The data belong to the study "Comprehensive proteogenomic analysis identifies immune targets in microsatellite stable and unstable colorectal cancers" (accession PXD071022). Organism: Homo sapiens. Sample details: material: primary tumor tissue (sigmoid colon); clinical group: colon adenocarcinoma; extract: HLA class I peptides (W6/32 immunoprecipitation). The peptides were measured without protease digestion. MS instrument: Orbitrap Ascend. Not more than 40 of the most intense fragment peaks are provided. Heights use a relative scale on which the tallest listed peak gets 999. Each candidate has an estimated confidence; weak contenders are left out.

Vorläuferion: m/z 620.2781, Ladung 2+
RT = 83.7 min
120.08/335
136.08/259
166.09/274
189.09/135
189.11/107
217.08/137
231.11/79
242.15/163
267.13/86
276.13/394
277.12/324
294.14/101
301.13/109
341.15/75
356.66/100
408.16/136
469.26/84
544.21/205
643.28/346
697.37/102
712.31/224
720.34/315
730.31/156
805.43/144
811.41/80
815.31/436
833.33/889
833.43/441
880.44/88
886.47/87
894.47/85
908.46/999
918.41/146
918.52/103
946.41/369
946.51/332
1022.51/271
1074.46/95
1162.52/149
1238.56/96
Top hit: HYQDVSCLQF
Match probability: 0.99
Other possibilities: none
Mods: none | Mass error: +2.1 ppm | Matched intensity: 56% | Precursor neutral mass: 1238.542 Da
Explained peaks: y1 (166.09) | y2 (294.14) | b2 (301.13) | b4 (544.21) | b5 (643.28) | b6 (730.31) | b7 (833.33) | b8 (946.41) | b9 (1074.46) | y2-H2O (276.13) | y2-NH3 (277.12) | b6-H2O (712.31) | b6-H2O^2+ (356.66) | b7-H2O (815.31) | b7-H2O^2+ (408.16) | a8 (918.41) | int LQ (242.15) | imm(F) (120.08) | imm(Y) (136.08)